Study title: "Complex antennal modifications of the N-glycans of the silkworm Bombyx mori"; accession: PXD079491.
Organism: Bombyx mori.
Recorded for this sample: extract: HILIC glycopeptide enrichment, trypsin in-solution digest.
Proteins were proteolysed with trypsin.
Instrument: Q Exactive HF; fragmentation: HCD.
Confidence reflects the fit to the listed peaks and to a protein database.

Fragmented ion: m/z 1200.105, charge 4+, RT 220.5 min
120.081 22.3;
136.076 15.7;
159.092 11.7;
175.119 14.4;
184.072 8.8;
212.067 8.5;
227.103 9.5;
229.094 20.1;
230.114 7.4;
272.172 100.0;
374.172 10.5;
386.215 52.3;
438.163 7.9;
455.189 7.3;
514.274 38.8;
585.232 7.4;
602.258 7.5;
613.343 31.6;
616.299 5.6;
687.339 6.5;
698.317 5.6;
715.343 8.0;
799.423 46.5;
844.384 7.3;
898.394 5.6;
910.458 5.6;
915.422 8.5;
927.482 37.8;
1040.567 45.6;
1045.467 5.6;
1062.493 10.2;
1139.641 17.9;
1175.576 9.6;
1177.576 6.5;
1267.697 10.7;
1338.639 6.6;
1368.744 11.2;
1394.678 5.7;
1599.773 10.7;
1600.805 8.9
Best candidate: NNPEFLEAFLYWIDEILQSHNDVYFVTMTQVIQWVQNPR
Confidence: very high
Modifications: none | Chemical formula: C223H322N54O63S | Calculated monoisotopic mass: 4796.3373 Da | Backbone bonds with an ion: 21 of 38 | Measured neutral mass: 4796.391 Da | Order not fixed by the main ion series: P3-E4, W12-V23, Y24-M28
Fragment matches:
| m/z | ion |
|---|---|
| 175.119 | y_1 +R |
| 272.172 | y_2 +P |
| 386.215 | y_3 +N |
| 514.274 | y_4 +Q |
| 613.343 | y_5 +V |
| 799.423 | y_6 +W |
| 927.482 | y_7 +Q |
| 1040.567 | y_8 +I |
| 1139.641 | y_9 +V |
| 1267.697 | y_10 +Q |
| 1368.744 | y_11 +T |
| 229.094 | b_2 +NN |
| 455.189 | b_4 +PE |
| 602.258 | b_5 +F |
| 715.343 | b_6 +L |
| 844.384 | b_7 +E |
| 915.422 | b_8 +A |
| 1062.493 | b_9 +F |
| 1175.576 | b_10 +L |
| 1338.639 | b_11 +Y |
| 1394.678 | b_23 2+ |
| 910.458 | y_7-NH3 |
| 212.067 | b_2-NH3 |
| 438.163 | b_4-NH3 |
| 585.232 | b_5-NH3 |
| 698.317 | b_6-NH3 |
| 898.394 | b_8-NH3 |
| 1045.467 | b_9-NH3 |
| 227.103 | PE internal |
| 230.114 | TQ internal |
| 374.172 | PEF internal |
| 616.299 | PEFLE internal |
| 687.339 | PEFLEA internal |
| 120.081 | immonium F |
| 136.076 | immonium Y |
| 159.092 | immonium W |